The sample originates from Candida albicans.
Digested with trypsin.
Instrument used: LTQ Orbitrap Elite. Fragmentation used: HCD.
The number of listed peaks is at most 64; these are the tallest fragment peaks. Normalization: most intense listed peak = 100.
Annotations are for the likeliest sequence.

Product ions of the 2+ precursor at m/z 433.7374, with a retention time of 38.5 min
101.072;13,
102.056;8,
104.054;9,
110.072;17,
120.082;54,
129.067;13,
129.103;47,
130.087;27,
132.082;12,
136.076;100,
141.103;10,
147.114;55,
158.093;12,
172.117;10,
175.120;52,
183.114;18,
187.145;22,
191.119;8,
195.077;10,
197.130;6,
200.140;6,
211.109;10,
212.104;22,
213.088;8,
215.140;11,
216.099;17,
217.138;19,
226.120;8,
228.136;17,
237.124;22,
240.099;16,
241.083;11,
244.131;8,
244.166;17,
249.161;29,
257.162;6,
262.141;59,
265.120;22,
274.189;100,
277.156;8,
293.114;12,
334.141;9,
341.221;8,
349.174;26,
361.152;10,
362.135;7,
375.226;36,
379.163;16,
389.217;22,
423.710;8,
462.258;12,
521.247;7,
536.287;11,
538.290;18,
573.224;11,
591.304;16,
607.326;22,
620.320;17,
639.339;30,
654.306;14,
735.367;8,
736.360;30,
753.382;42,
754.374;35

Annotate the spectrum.
  147.114 y1 +K
  262.141 y2 +D
  375.226 y3 +L
  538.290 y4 +Y
  639.339 y5 +T
  753.382 y6 +N
  228.136 b2 +IN
  129.103 y1-H2O
  130.087 y1-NH3
  244.131 y2-H2O
  735.367 y6-H2O
  736.360 y6-NH3
  211.109 b2-NH3
  200.140 a2
  361.152 int. NTY-H2O
  379.163 int. NTY
  136.076 immonium Y

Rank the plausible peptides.
* INTYLDK (confidence 99%)

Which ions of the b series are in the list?
b2.